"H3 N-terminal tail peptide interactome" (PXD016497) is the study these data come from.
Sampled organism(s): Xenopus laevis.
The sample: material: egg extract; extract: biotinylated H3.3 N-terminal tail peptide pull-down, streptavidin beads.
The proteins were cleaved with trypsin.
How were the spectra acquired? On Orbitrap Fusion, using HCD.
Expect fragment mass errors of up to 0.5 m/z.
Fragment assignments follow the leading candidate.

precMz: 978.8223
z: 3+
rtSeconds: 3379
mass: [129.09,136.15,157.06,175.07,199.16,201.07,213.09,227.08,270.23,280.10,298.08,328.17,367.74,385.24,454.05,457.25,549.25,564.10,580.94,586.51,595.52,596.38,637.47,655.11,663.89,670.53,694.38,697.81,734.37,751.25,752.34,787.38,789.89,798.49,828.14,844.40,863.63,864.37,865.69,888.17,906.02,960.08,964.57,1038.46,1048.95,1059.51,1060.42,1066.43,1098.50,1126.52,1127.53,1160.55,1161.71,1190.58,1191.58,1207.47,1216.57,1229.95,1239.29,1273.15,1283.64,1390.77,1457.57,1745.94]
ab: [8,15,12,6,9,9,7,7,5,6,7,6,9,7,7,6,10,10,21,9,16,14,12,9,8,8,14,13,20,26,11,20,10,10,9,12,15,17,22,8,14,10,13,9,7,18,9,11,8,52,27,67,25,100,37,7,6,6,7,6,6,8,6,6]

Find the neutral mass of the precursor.
Computed: 2933.445 Da. Method: (m/z − 1.00728) × 3.

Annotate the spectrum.
- 175.07: y1
- 637.47: y5
- 734.37: y6
- 367.74: y6^2
- 964.57: y8
- 1190.58: y10
- 1390.77: y12
- 888.17: y16^2
- 136.15: b2^2
- 787.38: b7
- 844.40: b8
- 1059.51: b10
- 1160.55: b11
- 580.94: b11^2
- 157.06: y1-H2O
- 663.89: b13-H2O^2
- 129.09: a1
- 1060.42: b10 isotope
- 1161.71: b11 isotope
- 1191.58: y10 isotope

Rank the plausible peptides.
RNSQTSLGSQTPSLSSLPETEPLTTM(+15.99)R (99%)

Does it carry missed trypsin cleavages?
Yes: after R1 (1 in all).

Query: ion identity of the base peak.
The identity of the m/z 1190.58 peak is y10: the last 10 residues (PETEPLTTMR), charge 1+.

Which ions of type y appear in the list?
y1, y5, y6, y8, y10, y12 and y16.